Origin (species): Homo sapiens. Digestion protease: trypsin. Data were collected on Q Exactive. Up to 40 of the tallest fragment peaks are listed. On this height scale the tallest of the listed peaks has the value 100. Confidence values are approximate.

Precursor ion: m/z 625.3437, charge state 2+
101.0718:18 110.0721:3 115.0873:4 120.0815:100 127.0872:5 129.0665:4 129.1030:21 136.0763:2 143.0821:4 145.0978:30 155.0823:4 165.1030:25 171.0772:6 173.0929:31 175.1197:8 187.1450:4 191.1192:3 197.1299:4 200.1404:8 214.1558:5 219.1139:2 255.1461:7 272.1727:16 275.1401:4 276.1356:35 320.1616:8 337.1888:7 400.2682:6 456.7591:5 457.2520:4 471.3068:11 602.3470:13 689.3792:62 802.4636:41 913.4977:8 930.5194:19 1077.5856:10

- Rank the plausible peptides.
    TAFQISMAKPR, almost certain

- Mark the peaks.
  imm F (120.0815) | y6 (689.3792) | y7 (802.4636) | int(FQ) (276.1356) | b2 (173.0929) | a2 (145.0978) | y8 (930.5194) | imm Q (101.0718) | y2 (272.1727) | y5 (602.3470) | y4 (471.3068) | y9 (1077.5856) | y1 (175.1197) | y8-NH3 (913.4977) | b3 (320.1616) | int(AK) (200.1404) | y2-NH3 (255.1461) | y3 (400.2682) | y8-H2O++ (456.7591) | y8-NH3++ (457.2520) | b2-H2O (155.0823) | int(AF-CO) (191.1192) | int(AF) (219.1139)

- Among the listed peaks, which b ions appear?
  b2 and b3.

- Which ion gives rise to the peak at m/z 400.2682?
  The identity of the m/z 400.2682 peak is y3: the last 3 residues (KPR), charge 1+.

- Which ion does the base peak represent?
  The peak at m/z 120.0815 is the ion imm F, which here means the immonium ion of phenylalanine.

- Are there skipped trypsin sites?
  None.